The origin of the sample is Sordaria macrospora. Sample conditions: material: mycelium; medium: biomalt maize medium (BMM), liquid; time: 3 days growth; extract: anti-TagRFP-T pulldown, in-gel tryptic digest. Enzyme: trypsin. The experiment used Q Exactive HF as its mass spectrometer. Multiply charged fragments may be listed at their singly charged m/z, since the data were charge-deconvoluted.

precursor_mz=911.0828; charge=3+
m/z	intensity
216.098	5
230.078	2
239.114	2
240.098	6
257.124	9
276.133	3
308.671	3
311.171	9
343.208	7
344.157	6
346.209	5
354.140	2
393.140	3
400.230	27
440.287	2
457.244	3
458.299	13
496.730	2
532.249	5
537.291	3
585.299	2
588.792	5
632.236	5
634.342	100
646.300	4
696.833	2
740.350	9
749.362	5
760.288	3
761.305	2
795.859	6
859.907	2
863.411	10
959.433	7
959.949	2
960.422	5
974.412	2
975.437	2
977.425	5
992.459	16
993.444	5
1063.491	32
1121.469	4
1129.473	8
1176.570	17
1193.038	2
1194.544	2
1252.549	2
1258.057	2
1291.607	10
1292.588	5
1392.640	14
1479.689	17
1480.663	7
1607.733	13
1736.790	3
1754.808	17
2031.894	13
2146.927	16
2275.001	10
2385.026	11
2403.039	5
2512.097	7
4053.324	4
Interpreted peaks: y3 at 343.21; y4 at 400.23; y5 at 537.29; y6 at 634.34; y7 at 749.36; y8 at 863.41; y9 at 992.46; y9^2+ at 496.73; y10 at 1063.49; y10^2+ at 532.25; y11 at 1176.57; y11^2+ at 588.79; y12 at 1291.61; y12^2+ at 646.30; y13 at 1392.64; y13^2+ at 696.83; y14 at 1479.69; y14^2+ at 740.35; y15 at 1607.73; y16 at 1754.81; y17^2+ at 959.43; y18 at 2031.89; y19 at 2146.93; y20 at 2275.00; y21 at 2403.04; b4 at 457.24; b5 at 585.30; b8 at 977.43; b10 at 1252.55; y9-NH3 at 975.44; y15-NH3^2+ at 795.86; y16-H2O at 1736.79; y20-NH3^2+ at 1129.47; y21-H2O at 2385.03; y21-H2O^2+ at 1193.04; b3-H2O at 311.17; b8-NH3 at 960.42; int SQ at 216.10; int DN at 230.08; int QQ at 257.12; int FQ at 276.13; int SQQ at 344.16; int DNY at 393.14
Peptide call: ISQQQDNYFQSTDLAENDPHGPAR - very strong
Monoisotopic mass: 2730.2270 Da
Error: -0.2 ppm
Matched intensity: 84%
Bonds covered: 19 of 23
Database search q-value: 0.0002
Precursor neutral mass: 2730.227 Da